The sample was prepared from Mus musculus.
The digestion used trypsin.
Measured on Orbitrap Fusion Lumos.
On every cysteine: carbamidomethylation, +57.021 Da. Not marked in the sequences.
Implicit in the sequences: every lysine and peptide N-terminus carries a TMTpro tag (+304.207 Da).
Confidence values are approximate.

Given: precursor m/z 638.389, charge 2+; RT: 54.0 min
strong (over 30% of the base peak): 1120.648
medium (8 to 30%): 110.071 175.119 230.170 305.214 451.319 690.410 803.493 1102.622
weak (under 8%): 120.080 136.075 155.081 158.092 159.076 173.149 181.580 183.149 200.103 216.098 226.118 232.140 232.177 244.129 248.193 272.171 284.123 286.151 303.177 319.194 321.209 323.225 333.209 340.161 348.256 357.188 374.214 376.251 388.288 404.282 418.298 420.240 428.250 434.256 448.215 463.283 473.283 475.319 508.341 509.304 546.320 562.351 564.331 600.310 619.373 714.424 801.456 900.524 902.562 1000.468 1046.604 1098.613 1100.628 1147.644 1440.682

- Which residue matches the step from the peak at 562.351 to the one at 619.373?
  Gap 57.022: glycine (G), residue mass 57.021.

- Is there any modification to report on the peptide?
  Modifications to report: none.

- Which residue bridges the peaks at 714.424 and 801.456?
  A gap of 87.032 fits serine (S), residue mass 87.032.

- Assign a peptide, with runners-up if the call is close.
  AVSGAIVAQR 99%

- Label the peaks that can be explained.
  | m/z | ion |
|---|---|
| 158.092 | y1-NH3 |
| 175.119 | y1 |
| 216.098 | internal SGA |
| 226.118 | internal VSG-H2O |
| 244.129 | internal VSG |
| 286.151 | y2-NH3 |
| 303.177 | y2 |
| 305.214 | whole tag |
| 348.256 | a1 |
| 357.188 | y3-NH3 |
| 374.214 | y3 |
| 376.251 | b1 |
| 473.283 | y4 |
| 475.319 | b2 |
| 562.351 | b3 |
| 619.373 | b4 |
| 690.410 | b5 |
| 714.424 | y7 |
| 801.456 | y8 |
| 803.493 | b6 |
| 900.524 | y9 |
| 902.562 | b7 |